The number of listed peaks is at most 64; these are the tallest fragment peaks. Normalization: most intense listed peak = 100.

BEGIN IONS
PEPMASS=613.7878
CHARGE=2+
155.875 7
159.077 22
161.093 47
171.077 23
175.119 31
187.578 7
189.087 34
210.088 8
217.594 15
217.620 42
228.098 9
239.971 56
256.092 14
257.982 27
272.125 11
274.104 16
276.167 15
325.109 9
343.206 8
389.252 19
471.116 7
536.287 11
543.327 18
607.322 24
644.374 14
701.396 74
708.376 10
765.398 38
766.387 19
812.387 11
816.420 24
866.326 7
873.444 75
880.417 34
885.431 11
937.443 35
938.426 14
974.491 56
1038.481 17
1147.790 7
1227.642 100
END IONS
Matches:
- TSTGDGTAM(ox)ITR, high
Modified residues: oxidation on M9
Elemental formula: C47H83N15O21S
Calculated monoisotopic mass: 1225.5609 Da
Precursor mass error: +0.1 ppm
Bonds covered: 10 of 11
Protein match: Succinate dehydrogenase [ubiquinone] flavoprotein subunit, mitochondrial (SDHA, P31040)
Observed mass: 1225.561 Da
Fragment ions: 175.12 is y1+; 276.17 is y2+; 389.25 is y3+; 536.29 is y4+; 607.32 is y5+; 708.38 is y6+; 765.40 is y7+; 880.42 is y8+; 937.44 is y9+; 1038.48 is y10+; 189.09 is b2+; 543.33 is y5-CH4SO+; 644.37 is y6-CH4SO+; 701.40 is y7-CH4SO+; 816.42 is y8-CH4SO+; 873.44 is y9-CH4SO+; 974.49 is y10-CH4SO+; 171.08 is b2-H2O+; 272.13 is b3-H2O+; 161.09 is a2+; 256.09 is internal TGD-H2O; 274.10 is internal TGD

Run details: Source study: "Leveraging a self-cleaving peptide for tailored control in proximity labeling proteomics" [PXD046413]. The sample was taken from Homo sapiens. Conditions of this sample: material: cells; extract: streptavidin pull-down of biotinylated proteins. Digested with trypsin. Spectrometer: Q Exactive HF. These are deconvoluted peaks, so an ion of higher charge, the precursor included, can appear at its 1+ m/z.